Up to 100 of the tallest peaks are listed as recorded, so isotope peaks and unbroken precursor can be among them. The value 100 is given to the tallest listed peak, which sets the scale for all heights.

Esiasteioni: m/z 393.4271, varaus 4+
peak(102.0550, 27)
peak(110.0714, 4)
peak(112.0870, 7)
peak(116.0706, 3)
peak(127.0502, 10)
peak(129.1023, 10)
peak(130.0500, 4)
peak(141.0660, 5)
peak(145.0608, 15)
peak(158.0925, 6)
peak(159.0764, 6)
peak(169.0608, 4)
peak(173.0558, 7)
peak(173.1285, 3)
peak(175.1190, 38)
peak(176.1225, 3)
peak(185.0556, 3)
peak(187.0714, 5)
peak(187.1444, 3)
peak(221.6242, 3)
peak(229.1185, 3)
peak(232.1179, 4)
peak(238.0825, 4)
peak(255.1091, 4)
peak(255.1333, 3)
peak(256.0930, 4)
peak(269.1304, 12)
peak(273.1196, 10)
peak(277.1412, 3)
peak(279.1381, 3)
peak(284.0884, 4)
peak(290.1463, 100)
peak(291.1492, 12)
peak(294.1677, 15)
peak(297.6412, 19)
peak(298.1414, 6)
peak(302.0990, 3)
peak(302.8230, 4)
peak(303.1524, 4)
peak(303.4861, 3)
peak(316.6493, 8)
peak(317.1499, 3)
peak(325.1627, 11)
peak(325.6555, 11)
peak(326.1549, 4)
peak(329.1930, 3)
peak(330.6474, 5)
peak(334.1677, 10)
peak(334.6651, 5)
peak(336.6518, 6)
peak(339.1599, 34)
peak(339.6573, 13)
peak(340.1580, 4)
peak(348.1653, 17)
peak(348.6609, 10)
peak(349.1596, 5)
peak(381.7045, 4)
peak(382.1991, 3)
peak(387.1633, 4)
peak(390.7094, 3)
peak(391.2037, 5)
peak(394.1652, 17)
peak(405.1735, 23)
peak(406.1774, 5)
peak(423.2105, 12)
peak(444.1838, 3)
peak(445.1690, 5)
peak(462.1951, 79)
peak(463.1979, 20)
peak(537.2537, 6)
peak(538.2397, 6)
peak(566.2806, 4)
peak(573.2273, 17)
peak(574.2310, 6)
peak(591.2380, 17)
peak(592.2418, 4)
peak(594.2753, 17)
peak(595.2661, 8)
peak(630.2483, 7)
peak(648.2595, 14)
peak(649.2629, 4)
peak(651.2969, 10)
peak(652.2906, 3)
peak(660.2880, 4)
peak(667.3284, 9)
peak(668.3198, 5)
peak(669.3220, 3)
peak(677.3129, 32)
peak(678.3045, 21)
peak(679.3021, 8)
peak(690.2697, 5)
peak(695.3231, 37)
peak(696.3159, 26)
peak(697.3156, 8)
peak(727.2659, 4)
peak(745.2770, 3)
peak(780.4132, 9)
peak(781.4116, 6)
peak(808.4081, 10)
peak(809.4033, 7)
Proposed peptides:
- RHENGTIN[Deamidated]GEGDDR (confidence 0.98)
PTMs: deamidation on N8 | Theoretical neutral mass: 1569.6768 Da | Error: +1.6 ppm | Explained intensity: 79% | Cleavages seen: 12 of 13 | Observed mass: 1569.679 Da
Ion assignments: 175.1190 = y1+, 290.1463 = y2+, 405.1735 = y3+, 462.1951 = y4+, 591.2380 = y5+, 648.2595 = y6+, 294.1677 = b2+, 423.2105 = b3+, 537.2537 = b4+, 269.1304 = b4++, 594.2753 = b5+, 297.6412 = b5++, 695.3231 = b6+, 348.1653 = b6++, 808.4081 = b7+, 158.0925 = y1-NH3+, 273.1196 = y2-NH3+, 387.1633 = y3-H2O+, 444.1838 = y4-H2O+, 445.1690 = y4-NH3+, 573.2273 = y5-H2O+, 630.2483 = y6-H2O+, 745.2770 = y7-H2O+, 277.1412 = b2-NH3+, 677.3129 = b6-H2O+, 339.1599 = b6-H2O++, 566.2806 = a5+, 667.3284 = a6+, 780.4132 = a7+, 141.0660 = int(GT-H2O), 145.0608 = int(N[Deamidated]G-CO), 159.0764 = int(GT), 169.0608 = int(GE-H2O), 173.0558 = int(N[Deamidated]G), 187.0714 = int(GE), 229.1185 = int(IN[Deamidated]), 284.0884 = int(N[Deamidated]GE-H2O), 302.0990 = int(N[Deamidated]GE), 102.0550 = imm E, 110.0714 = imm H, 112.0870 = imm R-NH3, 176.1225 = y1+ isotope, 291.1492 = y2+ isotope, 298.1414 = b5++ isotope, 339.6573 = b6-H2O++ isotope, 340.1580 = b6-H2O++ 2nd isotope, 348.6609 = b6++ isotope, 349.1596 = b6++ 2nd isotope, 406.1774 = y3+ isotope, 463.1979 = y4+ isotope, 574.2310 = y5-H2O+ isotope, 592.2418 = y5+ isotope, 649.2629 = y6+ isotope, 678.3045 = b6-H2O+ isotope, 679.3021 = b6-H2O+ 2nd isotope, 696.3159 = b6+ isotope, 697.3156 = b6+ 2nd isotope, 781.4116 = a7+ isotope, 809.4033 = b7+ isotope

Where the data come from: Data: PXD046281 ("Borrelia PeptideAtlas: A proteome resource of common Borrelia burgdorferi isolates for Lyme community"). Source organism: Borreliella burgdorferi. Conditions of this sample: run type: fraction series; strain: B31-5A4; extract: total proteome, high pH reversed-phase fractionation; fraction: fraction 3.